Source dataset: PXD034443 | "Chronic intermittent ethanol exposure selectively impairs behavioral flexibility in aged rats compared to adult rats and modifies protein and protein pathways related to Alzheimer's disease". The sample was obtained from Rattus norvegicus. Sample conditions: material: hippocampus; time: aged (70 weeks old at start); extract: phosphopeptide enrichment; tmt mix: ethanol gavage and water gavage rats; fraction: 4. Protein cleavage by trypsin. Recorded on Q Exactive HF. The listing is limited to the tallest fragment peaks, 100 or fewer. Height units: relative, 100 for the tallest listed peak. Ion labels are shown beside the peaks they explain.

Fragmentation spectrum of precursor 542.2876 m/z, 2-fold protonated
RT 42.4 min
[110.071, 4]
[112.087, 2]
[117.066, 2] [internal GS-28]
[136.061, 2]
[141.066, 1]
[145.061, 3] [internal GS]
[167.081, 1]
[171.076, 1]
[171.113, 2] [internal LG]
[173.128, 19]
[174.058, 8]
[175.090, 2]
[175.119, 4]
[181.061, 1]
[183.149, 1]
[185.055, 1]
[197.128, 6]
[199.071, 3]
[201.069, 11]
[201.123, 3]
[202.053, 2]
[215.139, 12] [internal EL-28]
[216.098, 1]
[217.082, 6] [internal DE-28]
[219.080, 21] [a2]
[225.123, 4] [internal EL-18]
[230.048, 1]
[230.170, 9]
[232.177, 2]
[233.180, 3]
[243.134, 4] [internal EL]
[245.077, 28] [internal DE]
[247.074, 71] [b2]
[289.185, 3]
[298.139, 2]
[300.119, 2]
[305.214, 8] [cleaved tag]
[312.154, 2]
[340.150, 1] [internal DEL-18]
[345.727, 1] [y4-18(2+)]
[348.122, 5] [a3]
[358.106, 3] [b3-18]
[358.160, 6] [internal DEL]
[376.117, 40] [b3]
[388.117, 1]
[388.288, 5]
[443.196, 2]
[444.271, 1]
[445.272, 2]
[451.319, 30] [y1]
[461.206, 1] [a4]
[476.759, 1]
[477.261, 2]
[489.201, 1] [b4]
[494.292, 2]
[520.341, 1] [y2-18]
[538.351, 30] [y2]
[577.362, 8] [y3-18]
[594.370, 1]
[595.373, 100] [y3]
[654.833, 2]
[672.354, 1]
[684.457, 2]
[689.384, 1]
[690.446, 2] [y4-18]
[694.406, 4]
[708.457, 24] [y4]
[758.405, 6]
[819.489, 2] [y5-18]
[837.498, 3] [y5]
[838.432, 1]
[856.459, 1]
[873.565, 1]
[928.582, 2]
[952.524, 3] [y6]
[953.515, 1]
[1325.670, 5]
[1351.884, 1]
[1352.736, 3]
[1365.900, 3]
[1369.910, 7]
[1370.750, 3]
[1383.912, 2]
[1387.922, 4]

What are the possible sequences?
- MDELGSK(+304.21)	confident, 99%